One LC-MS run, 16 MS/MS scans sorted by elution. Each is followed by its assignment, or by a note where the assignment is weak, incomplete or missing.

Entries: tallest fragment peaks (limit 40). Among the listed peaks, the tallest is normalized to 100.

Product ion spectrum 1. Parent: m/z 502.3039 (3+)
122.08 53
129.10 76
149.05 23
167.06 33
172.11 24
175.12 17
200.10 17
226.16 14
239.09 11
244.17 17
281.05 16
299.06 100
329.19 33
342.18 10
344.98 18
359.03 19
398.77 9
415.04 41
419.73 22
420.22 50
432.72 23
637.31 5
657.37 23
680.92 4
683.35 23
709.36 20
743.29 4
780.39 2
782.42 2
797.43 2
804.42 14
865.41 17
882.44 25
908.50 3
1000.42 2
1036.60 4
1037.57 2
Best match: GSPRVPDAKKPKPK (confidence 90%)
Mass error: +0.9 ppm
Source protein: Chromodomain-helicase-DNA-binding protein 4 (Chd4, Q6PDQ2)
Taxon: Mus musculus
Ions assigned: 129.10 = y1-H2O; 709.36 = b7; 244.17 = y2; 226.16 = y2-H2O; 398.77 = y7 2+; 680.92 = y12 2+; 1036.60 = b10; 908.50 = b9; 780.39 = b8

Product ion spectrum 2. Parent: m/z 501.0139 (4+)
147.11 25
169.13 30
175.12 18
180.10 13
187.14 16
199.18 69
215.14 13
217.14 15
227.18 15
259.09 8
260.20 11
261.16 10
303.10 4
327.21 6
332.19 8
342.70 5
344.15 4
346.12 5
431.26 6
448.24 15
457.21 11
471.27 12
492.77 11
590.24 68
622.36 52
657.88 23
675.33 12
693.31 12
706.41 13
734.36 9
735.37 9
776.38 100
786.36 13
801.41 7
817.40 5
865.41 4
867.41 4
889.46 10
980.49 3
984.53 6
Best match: KGDSSDPAAQRANLTTQLK (confidence 90%)
Mass error: -1.1 ppm
Source protein: Transcription termination factor 2 (Ttf2, Q5NC05)
Taxon: Mus musculus
Ions assigned: 590.24 = b6; 622.36 = y11 2+; 147.11 = y1; 657.88 = y12 2+; 706.41 = y13 2+; 471.27 = y13 3+; 260.20 = y2; 457.21 = b5-H2O; 344.15 = b7 2+
Likely also present: LITEDVQGK/2 at m/z 501.78, with 227.18 = b2; 332.19 = y3; 431.26 = y4; 675.33 = y6; 776.38 = y7; 889.46 = y8

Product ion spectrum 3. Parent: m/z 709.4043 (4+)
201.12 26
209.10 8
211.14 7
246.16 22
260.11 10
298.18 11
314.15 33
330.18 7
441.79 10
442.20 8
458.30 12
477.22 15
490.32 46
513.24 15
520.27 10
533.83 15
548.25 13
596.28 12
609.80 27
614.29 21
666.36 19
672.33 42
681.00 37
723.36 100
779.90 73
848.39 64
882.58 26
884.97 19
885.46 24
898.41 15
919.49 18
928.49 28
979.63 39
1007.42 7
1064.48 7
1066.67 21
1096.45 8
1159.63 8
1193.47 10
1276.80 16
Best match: RRLDSENSPYLNLPISPPAKKPLTK (confidence 90%)
Mass error: +2.4 ppm
Source protein: Steroid hormone receptor ERR2 (Esrrb, Q61539)
Taxon: Mus musculus
Ions assigned: 723.36 = b12 2+; 779.90 = b13 2+; 490.32 = y9 2+; 979.63 = y9; 928.49 = b16 2+; 609.80 = b10 2+; 201.12 = int. IS; 882.58 = y8; 1066.67 = y10; 884.97 = b15 2+; 919.49 = b16-H2O 2+; 1276.80 = y12; 533.83 = y10 2+; 458.30 = y4; 298.18 = int. PIS; 520.27 = b13 3+; 441.79 = y8 2+; 211.14 = int. LP

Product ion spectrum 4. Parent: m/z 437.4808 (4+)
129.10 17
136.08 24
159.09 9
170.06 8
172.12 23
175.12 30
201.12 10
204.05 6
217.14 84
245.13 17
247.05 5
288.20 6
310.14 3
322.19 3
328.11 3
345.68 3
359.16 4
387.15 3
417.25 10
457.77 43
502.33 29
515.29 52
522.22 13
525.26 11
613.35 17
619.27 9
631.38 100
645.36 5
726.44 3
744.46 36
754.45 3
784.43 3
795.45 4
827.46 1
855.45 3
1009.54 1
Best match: YKDDPVDLRLDIER (confidence 99%)
Mass error: -0.4 ppm
Source protein: Thyroid hormone receptor-associated protein 3 (Thrap3, Q569Z6)
Taxon: Mus musculus
Ions assigned: 515.29 = y8 2+; 457.77 = y7 2+; 175.12 = y1; 136.08 = Imm-Y; 613.35 = y10 2+; 522.22 = b4; 417.25 = y3; 619.27 = b5; 645.36 = y5; 359.16 = int. KDD; 310.14 = b5 2+; 328.11 = int. DDP; 784.43 = y6-NH3

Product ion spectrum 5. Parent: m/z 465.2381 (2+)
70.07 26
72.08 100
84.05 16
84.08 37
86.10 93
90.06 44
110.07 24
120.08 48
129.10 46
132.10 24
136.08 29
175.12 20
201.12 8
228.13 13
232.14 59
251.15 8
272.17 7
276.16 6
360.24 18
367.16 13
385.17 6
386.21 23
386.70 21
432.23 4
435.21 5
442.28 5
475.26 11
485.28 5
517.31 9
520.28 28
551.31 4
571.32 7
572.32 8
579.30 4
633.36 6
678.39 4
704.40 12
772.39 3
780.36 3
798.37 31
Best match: KDDADLPR (confidence 90%)
Mass error: +0.3 ppm
Source protein: Roundabout homolog 2 (Robo2, Q7TPD3)
Taxon: Mus musculus
Ions assigned: 86.10 = Imm-L/I; 84.08 = Imm-K-NH3; 70.07 = Imm-P; 175.12 = y1; 571.32 = y5; 272.17 = y2

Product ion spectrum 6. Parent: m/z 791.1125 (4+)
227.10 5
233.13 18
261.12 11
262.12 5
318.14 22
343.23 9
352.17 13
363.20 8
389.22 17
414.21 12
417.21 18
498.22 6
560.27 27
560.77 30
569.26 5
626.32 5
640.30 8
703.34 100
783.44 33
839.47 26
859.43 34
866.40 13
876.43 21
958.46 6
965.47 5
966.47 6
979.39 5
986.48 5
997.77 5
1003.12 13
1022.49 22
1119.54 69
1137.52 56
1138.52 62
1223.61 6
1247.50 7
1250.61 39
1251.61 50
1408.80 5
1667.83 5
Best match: GPPSRGGYMDDGGYSMNFNMSSSRGPLPVK (confidence 60%)
Ions assigned: 876.43 = y16 2+; 1003.12 = y28 3+; 343.23 = y3; 1247.50 = b13; 986.48 = y18 2+
Likely also present: IYHPEPEVGDIPYGVPQDSTR/3 at m/z 790.38, with 363.20 = y3; 414.21 = b3; 640.30 = b5; 703.34 = y6; 859.43 = y8; 866.40 = b7; 965.47 = b8; 1022.49 = b9; 1119.54 = y10; 1137.52 = b10; 1250.61 = b11

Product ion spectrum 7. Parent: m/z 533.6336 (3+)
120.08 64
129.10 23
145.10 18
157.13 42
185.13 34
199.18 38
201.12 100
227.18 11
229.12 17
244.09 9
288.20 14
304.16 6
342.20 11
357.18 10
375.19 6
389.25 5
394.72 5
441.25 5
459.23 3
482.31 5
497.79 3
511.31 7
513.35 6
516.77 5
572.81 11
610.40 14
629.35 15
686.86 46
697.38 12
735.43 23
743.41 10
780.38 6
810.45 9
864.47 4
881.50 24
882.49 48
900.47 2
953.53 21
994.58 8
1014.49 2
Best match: LLDLLNEGSARELR (confidence 90%)
Mass error: +0.1 ppm
Source protein: Kinesin-like protein KIF22 (Kif22, Q3V300)
Taxon: Mus musculus
Ions assigned: 686.86 = y12 2+; 199.18 = a2; 629.35 = y11 2+; 288.20 = y2; 227.18 = b2; 342.20 = b3; 572.81 = y10 2+; 357.18 = int. LNE; 743.41 = y13 2+; 394.72 = y7 2+; 1014.49 = y9-NH3

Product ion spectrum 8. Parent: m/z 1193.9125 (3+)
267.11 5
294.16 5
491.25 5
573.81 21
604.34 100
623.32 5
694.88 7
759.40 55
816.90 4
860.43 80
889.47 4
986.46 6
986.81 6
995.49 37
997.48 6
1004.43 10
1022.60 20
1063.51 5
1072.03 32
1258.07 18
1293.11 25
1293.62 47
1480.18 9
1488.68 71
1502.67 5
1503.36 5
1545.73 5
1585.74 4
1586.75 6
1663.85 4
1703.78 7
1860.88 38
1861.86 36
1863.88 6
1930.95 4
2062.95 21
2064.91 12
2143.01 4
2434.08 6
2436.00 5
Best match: VGHVTERTDASSASSFLDSDELERTGIDLGTTGR (confidence 90%)
Mass error: +2.0 ppm
Source protein: RNA-binding protein 39 (Rbm39, Q8VH51)
Taxon: Mus musculus
Ions assigned: 604.34 = y6; 860.43 = y16 2+; 1488.68 = b28 2+; 759.40 = y14 2+; 1293.62 = b13-H2O; 1860.88 = b18; 995.49 = b9; 1293.11 = y25 2+; 573.81 = y11 2+; 1480.18 = b28-NH3 2+; 1703.78 = y32-NH3 2+; 694.88 = y13 2+; 2434.08 = b23; 623.32 = b6; 491.25 = y5; 294.16 = b3; 889.47 = y9; 1930.95 = y18-NH3; 816.90 = y15 2+; 1585.74 = y30-NH3 2+

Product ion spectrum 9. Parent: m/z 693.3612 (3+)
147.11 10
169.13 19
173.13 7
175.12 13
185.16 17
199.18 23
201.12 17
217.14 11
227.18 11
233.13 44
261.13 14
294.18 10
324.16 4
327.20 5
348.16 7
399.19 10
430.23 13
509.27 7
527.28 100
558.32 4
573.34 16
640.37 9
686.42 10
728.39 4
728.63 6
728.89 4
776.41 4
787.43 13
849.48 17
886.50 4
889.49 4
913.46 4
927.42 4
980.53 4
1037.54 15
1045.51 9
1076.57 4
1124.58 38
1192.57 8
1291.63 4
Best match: LLEEEKSTDFVFIPPEGK (confidence 90%)
Mass error: -0.1 ppm
Source protein: Telomere-associated protein RIF1 (Rif1, Q6PR54)
Taxon: Mus musculus
Ions assigned: 527.28 = y5; 199.18 = a2; 787.43 = y7; 430.23 = y4; 227.18 = b2; 147.11 = y1; 1045.51 = b9; 640.37 = y6; 1192.57 = b10; 509.27 = y5-H2O; 324.16 = int. PPE; 913.46 = b8-NH3; 886.50 = y8

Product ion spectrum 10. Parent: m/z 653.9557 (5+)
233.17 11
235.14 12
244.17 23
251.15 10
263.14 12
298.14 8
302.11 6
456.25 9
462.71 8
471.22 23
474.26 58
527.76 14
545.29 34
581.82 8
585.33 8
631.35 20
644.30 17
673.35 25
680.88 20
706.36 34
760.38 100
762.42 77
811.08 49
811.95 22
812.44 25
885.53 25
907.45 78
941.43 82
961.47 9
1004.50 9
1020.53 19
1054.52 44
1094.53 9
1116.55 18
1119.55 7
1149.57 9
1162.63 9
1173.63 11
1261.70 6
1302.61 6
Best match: LVEGILHAPDAGWGNLVYVVNYPKDNKRK (confidence 90%)
Mass error: +0.4 ppm
Source protein: TAR DNA-binding protein 43 (Tardbp, Q921F2)
Taxon: Mus musculus
Ions assigned: 762.42 = y12 2+; 885.53 = y7; 811.95 = y13 2+; 631.35 = y10 2+; 680.88 = y11 2+; 1173.63 = b12; 1162.63 = y9; 581.82 = y9 2+; 1261.70 = y10
Likely also present: WDKVDPAELFSQAPTEK/3 at m/z 654.33, with 302.11 = b2; 474.26 = y4; 644.30 = b5; 673.35 = y6; 760.38 = y7; 907.45 = y8; 941.43 = b8; 1020.53 = y9; 1054.52 = b9; 1149.57 = y10

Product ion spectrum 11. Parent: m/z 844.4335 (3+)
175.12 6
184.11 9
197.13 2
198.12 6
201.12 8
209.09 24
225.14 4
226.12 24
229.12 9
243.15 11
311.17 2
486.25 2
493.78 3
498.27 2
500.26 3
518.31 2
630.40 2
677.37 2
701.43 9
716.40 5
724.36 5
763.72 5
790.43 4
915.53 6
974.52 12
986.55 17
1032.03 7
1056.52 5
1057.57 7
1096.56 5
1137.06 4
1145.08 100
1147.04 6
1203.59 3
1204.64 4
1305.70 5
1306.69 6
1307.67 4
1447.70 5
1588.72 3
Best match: NKPEDYQGGRTGEAIVDAALSALR (confidence 90%)
Mass error: +0.4 ppm
Source protein: Protein disulfide-isomerase A6 (Pdia6, Q922R8)
Taxon: Mus musculus
Ions assigned: 1145.08 = y22 2+; 226.12 = b2-NH3; 974.52 = y19 2+; 243.15 = b2; 701.43 = y7; 201.12 = int. LS; 1032.03 = y20 2+; 915.53 = y9; 175.12 = y1; 763.72 = y22 3+; 1096.56 = y21 2+; 225.14 = b2-H2O; 630.40 = y6

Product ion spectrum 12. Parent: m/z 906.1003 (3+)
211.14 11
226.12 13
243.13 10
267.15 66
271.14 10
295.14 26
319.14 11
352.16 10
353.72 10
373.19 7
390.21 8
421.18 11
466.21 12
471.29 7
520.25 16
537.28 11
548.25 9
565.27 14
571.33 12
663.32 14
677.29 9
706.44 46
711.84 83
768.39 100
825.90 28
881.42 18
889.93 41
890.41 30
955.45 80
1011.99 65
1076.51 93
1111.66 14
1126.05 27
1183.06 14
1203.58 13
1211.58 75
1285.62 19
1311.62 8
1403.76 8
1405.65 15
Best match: FFGNVELMQDLPPASSSYPSMSRR (confidence 90%)
Mass error: +0.2 ppm
Ions assigned: 768.39 = y14 2+; 1076.51 = y19 2+; 711.84 = y13 2+; 955.45 = y17 2+; 1211.58 = y22 2+; 267.15 = a2; 1011.99 = y18 2+; 889.93 = y16 2+; 825.90 = y15 2+; 1126.05 = y20 2+; 295.14 = b2; 881.42 = y16-NH3 2+; 1405.65 = y13-NH3; 1183.06 = y21 2+; 663.32 = y12 2+; 466.21 = b4; 211.14 = int. LP; 319.14 = int. FGN; 352.16 = b3; 271.14 = int. GNV; 243.13 = int. EL; 548.25 = b5-NH3; 677.29 = b6-NH3; 373.19 = int. LMQ

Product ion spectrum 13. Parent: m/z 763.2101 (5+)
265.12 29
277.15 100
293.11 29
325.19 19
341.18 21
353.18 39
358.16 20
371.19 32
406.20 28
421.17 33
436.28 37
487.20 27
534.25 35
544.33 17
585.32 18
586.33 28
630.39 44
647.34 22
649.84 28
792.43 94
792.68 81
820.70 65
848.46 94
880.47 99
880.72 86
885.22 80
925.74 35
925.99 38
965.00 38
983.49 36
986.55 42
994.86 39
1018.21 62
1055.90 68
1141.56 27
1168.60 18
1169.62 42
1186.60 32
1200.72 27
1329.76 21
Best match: LYEQILAENEKLKAQLHDTNMELTDLKLQLEK (confidence 90%)
Mass error: +1.7 ppm
Source protein: Protein phosphatase 1 regulatory subunit 12A (Ppp1r12a, Q9DBR7)
Taxon: Mus musculus
Ions assigned: 277.15 = b2; 1055.90 = y27 3+; 1018.21 = y26 3+; 630.39 = y5; 353.18 = int. EQI-H2O; 436.28 = y7 2+; 534.25 = b4; 421.17 = int. YEQ; 371.19 = int. EQI; 406.20 = b3; 1200.72 = y10; 647.34 = b5; 1329.76 = y11; 544.33 = y9 2+

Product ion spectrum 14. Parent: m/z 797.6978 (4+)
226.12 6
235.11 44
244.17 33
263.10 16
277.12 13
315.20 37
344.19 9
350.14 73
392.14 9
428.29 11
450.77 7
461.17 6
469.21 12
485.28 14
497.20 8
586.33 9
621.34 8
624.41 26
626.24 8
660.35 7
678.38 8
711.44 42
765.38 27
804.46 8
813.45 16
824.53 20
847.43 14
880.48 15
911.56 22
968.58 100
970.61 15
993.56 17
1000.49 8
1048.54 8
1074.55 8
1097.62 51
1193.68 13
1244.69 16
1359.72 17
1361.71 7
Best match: LKNVDRSTAQQLAVTVGNVTVIITDFKEK (confidence 60%)
Ions assigned: 993.56 = y8; 813.45 = b7; 880.48 = y7; 1193.68 = y10; 804.46 = b15-H2O 2+; 621.34 = b11 2+

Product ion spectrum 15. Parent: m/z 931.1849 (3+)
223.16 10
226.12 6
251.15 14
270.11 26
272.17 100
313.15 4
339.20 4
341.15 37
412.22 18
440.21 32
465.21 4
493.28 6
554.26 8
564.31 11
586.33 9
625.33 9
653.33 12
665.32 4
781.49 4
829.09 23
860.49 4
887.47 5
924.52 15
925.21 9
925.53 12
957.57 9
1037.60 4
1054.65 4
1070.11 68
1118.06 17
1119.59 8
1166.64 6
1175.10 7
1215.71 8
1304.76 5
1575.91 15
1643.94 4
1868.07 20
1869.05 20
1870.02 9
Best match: GGVPGDAVPGAPVAAPLAKEIPEVLVDPR (confidence 90%)
Mass error: +1.8 ppm
Source protein: Serine/threonine-protein kinase PLK1 (Plk1, Q07832)
Taxon: Mus musculus
Ions assigned: 272.17 = y2; 1070.11 = y21 2+; 341.15 = int. PGDA; 440.21 = int. PGDAV; 270.11 = int. PGD; 924.52 = y8; 1575.91 = y14; 653.33 = b8; 625.33 = a8; 554.26 = b7; 493.28 = int. PGAPVA; 1166.64 = y10; 226.12 = int. PGA; 339.20 = int. APVA; 1037.60 = y9; 465.21 = b6-H2O

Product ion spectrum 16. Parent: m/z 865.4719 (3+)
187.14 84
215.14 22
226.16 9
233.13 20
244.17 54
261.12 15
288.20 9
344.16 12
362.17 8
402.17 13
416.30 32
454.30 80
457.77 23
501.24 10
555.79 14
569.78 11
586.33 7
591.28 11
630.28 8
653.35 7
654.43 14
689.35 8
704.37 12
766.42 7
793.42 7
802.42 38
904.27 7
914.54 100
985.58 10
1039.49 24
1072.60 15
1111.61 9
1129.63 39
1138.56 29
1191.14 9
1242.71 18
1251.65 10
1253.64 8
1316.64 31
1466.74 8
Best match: TIPYSDKLFGMVLGSAPYTVPLPK (confidence 90%)
Mass error: +2.8 ppm
Source protein: MICOS complex subunit Mic60 (Immt, Q8CAQ8)
Taxon: Mus musculus
Ions assigned: 914.54 = y8; 187.14 = a2; 454.30 = y4; 244.17 = y2; 1129.63 = y11; 457.77 = y8 2+; 215.14 = b2; 233.13 = int. PY-CO; 1242.71 = y12; 1072.60 = y10; 261.12 = int. PY; 654.43 = y6; 704.37 = int. PYSDKL; 344.16 = int. PYT-H2O; 591.28 = int. PYSDK; 985.58 = y9; 226.16 = y2-H2O; 1111.61 = y11-H2O; 362.17 = int. PYT

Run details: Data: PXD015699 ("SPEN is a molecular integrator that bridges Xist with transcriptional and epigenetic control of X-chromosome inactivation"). The sample was obtained from Mus musculus. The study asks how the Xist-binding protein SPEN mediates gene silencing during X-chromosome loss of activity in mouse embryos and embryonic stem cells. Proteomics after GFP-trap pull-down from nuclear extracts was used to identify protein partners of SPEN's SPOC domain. Experimental condition: material: nuclear extract; extract: GFP-trap immunoprecipitate. The protease here was trypsin. The spectra come from Q Exactive HF-X, and fragmentation was by HCD.